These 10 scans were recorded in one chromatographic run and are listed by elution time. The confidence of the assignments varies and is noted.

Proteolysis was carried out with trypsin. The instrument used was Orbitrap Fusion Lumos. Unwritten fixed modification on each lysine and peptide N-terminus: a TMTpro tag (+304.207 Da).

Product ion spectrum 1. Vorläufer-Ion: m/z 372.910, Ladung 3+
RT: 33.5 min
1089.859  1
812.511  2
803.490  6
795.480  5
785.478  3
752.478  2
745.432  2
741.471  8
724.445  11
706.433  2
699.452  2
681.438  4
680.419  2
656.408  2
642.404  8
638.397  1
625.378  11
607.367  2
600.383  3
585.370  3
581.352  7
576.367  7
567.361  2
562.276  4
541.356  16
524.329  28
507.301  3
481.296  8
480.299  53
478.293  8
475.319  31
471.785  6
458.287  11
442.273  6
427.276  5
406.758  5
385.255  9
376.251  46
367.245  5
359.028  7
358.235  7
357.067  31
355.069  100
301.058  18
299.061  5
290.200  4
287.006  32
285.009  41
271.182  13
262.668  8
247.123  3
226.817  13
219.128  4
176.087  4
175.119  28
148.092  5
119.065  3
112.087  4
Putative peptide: IGTRIPR - 45%
Marked peaks: 475.319: b2, 524.329: y4-NH3, 175.119: y1, 541.356: y4, 271.182: y4^2, 625.378: y5-NH3, 385.255: y3, 642.404: y5, 262.668: y4-NH3^2, 576.367: b3, 367.245: y3-H2O, 112.087: immonium R-NH3

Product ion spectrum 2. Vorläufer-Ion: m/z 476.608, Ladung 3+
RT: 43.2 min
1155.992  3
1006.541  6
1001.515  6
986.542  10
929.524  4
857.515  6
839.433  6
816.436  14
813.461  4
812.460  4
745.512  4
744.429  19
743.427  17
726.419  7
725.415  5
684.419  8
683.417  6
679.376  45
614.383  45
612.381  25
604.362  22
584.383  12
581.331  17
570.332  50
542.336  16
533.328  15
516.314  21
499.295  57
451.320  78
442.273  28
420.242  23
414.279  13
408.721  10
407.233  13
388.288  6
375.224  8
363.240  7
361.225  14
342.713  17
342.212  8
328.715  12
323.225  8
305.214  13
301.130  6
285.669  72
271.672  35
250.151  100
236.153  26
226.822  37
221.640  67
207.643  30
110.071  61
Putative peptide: HGLHYVELR - 99%
Marked peaks: 250.151: b2^2, 221.640: b1^2, 110.071: immonium H, 499.295: b2, 679.376: y5, 442.273: b1, 612.381: b3, 516.314: y4, 816.436: y6, 414.279: a1, 305.214: tag ion, 584.383: a3, 986.542: y8, 408.721: y6^2, 375.224: b4^2, 301.130: internal HY, 929.524: y7
Another precursor seems to contribute: HGALEYK, charge 3, m/z 475.95; its peaks: 451.320: y1, 570.332: b3, 614.383: y2, 683.417: b4, 743.427: y3, 812.460: b5

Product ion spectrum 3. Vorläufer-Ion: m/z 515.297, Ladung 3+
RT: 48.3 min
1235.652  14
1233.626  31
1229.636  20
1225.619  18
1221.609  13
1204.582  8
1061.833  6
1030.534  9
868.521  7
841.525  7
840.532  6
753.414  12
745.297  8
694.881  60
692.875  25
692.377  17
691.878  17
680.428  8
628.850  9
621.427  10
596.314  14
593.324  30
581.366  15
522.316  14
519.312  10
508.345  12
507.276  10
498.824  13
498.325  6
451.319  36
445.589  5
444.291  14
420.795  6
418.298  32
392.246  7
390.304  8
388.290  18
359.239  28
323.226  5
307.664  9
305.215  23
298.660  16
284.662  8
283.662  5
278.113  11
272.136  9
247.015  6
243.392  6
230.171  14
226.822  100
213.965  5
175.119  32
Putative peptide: SDMKDALR - 65%
Marked peaks: 175.119: y1, 593.324: b5^2, 359.239: y3, 305.215: tag ion, 519.312: y6^2, 507.276: b2, 628.850: b6^2, 392.246: b1

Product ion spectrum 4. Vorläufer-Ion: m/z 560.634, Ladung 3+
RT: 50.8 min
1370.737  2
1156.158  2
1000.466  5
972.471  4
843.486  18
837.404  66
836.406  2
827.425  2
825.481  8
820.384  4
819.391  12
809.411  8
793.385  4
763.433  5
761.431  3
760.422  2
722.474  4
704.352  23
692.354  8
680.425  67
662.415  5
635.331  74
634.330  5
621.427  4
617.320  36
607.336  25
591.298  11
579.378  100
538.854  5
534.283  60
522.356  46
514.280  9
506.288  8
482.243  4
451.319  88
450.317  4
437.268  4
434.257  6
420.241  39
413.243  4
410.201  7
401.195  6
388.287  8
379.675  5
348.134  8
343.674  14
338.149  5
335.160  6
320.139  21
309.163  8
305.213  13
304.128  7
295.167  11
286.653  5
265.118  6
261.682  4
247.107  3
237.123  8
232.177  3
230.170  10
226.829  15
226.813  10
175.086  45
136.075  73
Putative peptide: unassigned

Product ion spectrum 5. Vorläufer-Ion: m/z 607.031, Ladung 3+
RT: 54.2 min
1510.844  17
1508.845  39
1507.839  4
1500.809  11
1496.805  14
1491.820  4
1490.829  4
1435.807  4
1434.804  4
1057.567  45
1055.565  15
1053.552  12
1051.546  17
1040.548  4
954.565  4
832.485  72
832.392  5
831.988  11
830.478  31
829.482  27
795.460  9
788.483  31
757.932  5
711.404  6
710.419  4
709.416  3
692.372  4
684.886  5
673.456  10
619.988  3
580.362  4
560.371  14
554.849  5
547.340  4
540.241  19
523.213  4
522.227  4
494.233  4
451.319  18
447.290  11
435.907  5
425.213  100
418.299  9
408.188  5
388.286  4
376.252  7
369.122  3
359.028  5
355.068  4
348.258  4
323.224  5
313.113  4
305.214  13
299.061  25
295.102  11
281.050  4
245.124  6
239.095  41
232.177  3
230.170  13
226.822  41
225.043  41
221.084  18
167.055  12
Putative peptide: LEKEMEK - 75%
Marked peaks: 451.319: y1, 305.214: tag ion, 418.299: b1, 711.404: y3, 684.886: b6^2, 554.849: b4^2, 580.362: y2, 547.340: b2

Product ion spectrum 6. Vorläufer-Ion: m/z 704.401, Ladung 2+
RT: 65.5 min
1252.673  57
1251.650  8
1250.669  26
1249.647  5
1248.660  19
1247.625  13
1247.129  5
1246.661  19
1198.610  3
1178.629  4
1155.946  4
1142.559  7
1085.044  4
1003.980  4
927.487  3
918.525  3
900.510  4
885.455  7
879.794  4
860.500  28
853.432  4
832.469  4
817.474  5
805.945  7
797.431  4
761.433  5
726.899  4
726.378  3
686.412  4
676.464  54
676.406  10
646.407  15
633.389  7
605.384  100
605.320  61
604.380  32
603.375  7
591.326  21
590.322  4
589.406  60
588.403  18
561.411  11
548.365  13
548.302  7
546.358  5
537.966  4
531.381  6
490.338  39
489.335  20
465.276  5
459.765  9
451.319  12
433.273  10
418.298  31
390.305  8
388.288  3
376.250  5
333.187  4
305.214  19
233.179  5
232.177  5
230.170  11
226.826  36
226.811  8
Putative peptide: GADVGITMIAR - 90%
Marked peaks: 860.500: y8, 591.326: y5, 305.214: tag ion, 433.273: b2, 548.302: b3, 761.433: y7, 817.474: b6, 686.412: y6-H2O, 900.510: b7-H2O, 918.525: b7

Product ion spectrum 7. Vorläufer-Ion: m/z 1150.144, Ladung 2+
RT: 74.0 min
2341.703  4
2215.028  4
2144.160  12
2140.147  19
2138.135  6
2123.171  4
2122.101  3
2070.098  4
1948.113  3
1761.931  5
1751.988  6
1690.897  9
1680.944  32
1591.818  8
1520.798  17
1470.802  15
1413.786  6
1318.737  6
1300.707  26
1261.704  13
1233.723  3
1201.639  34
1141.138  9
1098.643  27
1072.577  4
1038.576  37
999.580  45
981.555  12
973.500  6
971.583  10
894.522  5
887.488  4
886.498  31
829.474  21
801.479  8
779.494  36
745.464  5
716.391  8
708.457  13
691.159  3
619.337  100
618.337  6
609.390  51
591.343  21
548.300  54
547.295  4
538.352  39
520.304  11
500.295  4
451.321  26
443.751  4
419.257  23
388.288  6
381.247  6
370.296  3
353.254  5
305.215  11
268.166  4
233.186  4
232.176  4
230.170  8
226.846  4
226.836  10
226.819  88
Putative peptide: NEAPLGIVYGSDAVASK - 99%
Marked peaks: 619.337: b3, 548.300: b2, 609.390: y3, 999.580: b7, 538.352: y2, 1038.576: y8, 779.494: y5, 1201.639: y9, 1680.944: y14, 886.498: b6, 1098.643: b8, 1300.707: y10, 451.321: y1, 419.257: b1, 591.343: a3, 829.474: b5, 1520.798: b12, 1470.802: y12, 1261.704: b9, 708.457: y4, 981.555: y7, 305.215: tag ion, 520.304: a2, 971.583: a7, 1690.897: b14, 1141.138: precursor-H2O^2, 1591.818: b13, 716.391: b4, 801.479: a5, 381.247: internal PLGI, 1751.988: y15, 1413.786: y11, 1318.737: b10, 894.522: y6, 1761.931: b15, 268.166: internal PLG, 1233.723: a9

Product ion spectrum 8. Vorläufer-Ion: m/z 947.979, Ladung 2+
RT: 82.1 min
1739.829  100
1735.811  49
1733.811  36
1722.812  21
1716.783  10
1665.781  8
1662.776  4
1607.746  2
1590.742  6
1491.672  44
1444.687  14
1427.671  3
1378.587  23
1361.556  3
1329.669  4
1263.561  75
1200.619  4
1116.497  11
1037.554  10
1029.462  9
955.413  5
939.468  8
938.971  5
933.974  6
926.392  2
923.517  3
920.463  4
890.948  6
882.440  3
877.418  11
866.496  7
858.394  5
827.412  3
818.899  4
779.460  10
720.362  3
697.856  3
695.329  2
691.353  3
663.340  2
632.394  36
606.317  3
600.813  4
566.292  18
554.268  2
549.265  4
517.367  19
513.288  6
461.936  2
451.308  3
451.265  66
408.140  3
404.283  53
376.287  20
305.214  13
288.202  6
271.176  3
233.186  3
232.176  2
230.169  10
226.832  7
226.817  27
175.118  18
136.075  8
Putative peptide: VIDFSGNYEDYLR - 99%
Marked peaks: 1263.561: y10, 451.265: y3, 404.283: b1, 1491.672: y12, 632.394: b3, 1378.587: y11, 376.287: a1, 517.367: b2, 175.118: y1, 566.292: y4, 1444.687: b10, 305.214: tag ion, 1116.497: y9, 1037.554: b7, 779.460: b4, 1029.462: y8, 136.075: immonium Y, 939.468: precursor-NH3^2, 866.496: b5, 1590.742: b11-NH3, 288.202: y2, 955.413: y7-NH3, 858.394: y6, 938.971: precursor-H2O^2, 549.265: y4-NH3, 1200.619: b8, 1329.669: b9, 1361.556: y11-NH3, 923.517: b6, 408.140: internal YED, 1427.671: b10-NH3, 271.176: y2-NH3, 1607.746: b11, 695.329: y5

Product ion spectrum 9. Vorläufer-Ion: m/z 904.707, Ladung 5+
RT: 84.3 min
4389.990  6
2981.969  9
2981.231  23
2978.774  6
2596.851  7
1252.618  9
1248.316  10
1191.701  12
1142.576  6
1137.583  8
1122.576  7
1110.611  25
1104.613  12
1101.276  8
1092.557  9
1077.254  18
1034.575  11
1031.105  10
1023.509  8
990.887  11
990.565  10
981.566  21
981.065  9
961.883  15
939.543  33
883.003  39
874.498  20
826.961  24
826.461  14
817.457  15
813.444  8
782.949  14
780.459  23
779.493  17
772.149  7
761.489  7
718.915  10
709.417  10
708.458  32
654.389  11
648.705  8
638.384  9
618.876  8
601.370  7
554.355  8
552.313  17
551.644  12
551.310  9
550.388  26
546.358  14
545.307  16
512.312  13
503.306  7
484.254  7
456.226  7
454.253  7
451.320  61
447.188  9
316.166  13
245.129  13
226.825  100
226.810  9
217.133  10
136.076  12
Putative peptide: VGDKVEAEQSLITVEGDKASMEVPAPFAGTVK - 99%
Marked peaks: 451.320: y1, 883.003: b11^2, 939.543: b12^2, 708.458: y4, 550.388: y2, 826.961: b10^2 M+1, 874.498: b11-NH3^2, 1077.254: b22^3, 779.493: y5, 817.457: b10-H2O^2, 782.949: b9^2, 826.461: b10^2, 512.312: y7^2, 245.129: internal PF, 316.166: internal APF, 1191.701: y9, 654.389: b7^2, 990.565: b20^3, 718.915: b8^2, 217.133: internal PF-CO, 981.065: b13-H2O^2, 447.188: internal SMEV, 618.876: b6^2, 554.355: b5^2, 761.489: y5-H2O, 503.306: y7-H2O^2, 484.254: internal PAPFA

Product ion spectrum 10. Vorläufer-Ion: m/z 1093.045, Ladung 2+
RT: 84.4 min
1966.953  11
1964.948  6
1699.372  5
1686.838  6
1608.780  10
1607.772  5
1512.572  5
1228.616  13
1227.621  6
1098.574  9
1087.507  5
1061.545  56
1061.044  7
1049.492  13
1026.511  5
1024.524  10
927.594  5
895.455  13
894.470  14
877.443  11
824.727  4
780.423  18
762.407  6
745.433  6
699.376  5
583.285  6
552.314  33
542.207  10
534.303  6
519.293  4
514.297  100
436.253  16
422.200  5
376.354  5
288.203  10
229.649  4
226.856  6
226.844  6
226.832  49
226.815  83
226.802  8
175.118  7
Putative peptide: MM(ox)LFDEPTSALDPELR - 85%
Marked peaks: 514.297: y4, 436.253: b1, 894.470: b5-CH4SO, 288.203: y2, 1098.574: y10, 175.118: y1, 1061.044: precursor-CH4SO^2, 1227.621: y11, 583.285: b2, 1087.507: b6, 519.293: b2-CH4SO